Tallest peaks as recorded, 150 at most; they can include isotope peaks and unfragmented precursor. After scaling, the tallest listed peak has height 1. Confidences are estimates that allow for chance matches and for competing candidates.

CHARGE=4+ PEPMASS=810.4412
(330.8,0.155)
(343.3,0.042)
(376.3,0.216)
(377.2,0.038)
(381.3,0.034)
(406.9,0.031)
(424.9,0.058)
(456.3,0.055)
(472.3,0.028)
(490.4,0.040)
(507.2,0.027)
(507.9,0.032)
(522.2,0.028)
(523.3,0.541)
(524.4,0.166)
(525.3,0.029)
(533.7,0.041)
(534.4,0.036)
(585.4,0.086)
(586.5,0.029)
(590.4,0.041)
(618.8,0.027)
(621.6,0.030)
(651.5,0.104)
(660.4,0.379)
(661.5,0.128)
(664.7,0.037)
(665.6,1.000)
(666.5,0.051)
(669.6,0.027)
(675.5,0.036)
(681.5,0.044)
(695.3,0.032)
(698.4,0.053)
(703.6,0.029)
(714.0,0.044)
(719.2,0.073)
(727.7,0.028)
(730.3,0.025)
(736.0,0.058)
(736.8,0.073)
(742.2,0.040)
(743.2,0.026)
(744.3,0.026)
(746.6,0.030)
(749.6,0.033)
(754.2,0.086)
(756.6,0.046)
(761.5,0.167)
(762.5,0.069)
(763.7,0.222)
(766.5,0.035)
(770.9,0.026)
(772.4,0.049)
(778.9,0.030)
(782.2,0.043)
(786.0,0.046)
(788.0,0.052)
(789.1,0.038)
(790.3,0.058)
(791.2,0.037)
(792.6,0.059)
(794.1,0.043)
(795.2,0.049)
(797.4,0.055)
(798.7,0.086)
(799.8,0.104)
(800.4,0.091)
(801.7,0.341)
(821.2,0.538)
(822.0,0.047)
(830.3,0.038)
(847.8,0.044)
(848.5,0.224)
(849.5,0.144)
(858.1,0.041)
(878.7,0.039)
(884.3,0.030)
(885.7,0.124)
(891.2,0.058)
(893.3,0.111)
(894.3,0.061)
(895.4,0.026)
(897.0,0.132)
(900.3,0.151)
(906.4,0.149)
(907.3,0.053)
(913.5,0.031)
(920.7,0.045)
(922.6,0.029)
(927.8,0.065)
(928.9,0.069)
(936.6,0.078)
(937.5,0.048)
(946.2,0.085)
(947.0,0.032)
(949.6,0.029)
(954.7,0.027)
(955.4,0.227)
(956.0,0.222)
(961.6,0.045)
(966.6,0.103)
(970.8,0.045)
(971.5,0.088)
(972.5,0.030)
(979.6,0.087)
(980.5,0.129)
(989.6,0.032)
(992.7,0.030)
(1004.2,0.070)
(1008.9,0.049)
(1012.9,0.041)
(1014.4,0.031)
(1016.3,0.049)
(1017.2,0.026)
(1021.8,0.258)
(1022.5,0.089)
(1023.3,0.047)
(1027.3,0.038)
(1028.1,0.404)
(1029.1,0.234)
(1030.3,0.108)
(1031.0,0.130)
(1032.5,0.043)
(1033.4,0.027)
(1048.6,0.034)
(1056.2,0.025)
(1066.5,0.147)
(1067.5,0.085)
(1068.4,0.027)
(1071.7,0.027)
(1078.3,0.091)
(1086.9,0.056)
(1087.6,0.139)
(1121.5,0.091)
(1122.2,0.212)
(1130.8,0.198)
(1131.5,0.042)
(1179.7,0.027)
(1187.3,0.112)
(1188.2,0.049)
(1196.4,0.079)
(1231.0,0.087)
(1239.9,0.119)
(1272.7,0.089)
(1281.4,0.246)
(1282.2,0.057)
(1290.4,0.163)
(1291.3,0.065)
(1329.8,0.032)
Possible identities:
* [TMT6plex]-LLELC[Carbamidomethyl]NK[TMT6plex]PVDGSSSTLSMSTHFK[TMT6plex], secure, 99%
PTMs: a TMT 6/10/11-plex tag on the N-terminus, carbamidomethylation on C5, a TMT 6/10/11-plex tag on K7 and a TMT 6/10/11-plex tag on K23
Precursor mass error: +0.3 ppm
Intensity explained: 42%
Cleavages seen: 16 of 22
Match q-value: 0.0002
Source protein: Serine/threonine-protein kinase ATR (ATR, Q13535)
Protein positions: 2222-2244
Species: Homo sapiens
Measured neutral mass: 3237.736 Da
Order not shown by the fragments: C5-K7, P8-V9, G11-S12, S13-T15
What each peak is: 665.6 [b7^2] | 523.3 [y2] | 821.2 [b10^2] | 660.4 [y3] | 848.5 [y5] | 763.7 [b9^2] | 376.3 [y1] | 1130.8 [b17^2] | 761.5 [y4] | 524.4 [y2 13C] | 1290.4 [b20^2] | 330.8 [y3^2] | 1066.5 [y7] | 1031.0 [b15^2] | 661.5 [y3 13C] | 885.7 [y20^3] | 1239.9 [b19^2] | 1187.3 [b18-H2O^2] | 893.3 [b12^2] | 799.8 [y13^2] | 1078.3 [b16-H2O^2] | 979.6 [y6] | 585.4 [b3] | 1067.5 [y7 13C] | 762.5 [y4 13C] | 456.3 [b2] | 698.4 [b4] | 343.3 [b1] | 377.2 [y1 13C] | 1329.8 [b7] | 586.5 [b3 13C] | 1179.7 [y8]

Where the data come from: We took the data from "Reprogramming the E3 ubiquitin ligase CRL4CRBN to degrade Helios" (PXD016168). Sample source (organism): Homo sapiens. Proteins were subjected to digestion with trypsin. Which instrument and fragmentation? Orbitrap Fusion Lumos and CID. Low-resolution MS/MS; allow 0.5 m/z on fragment masses.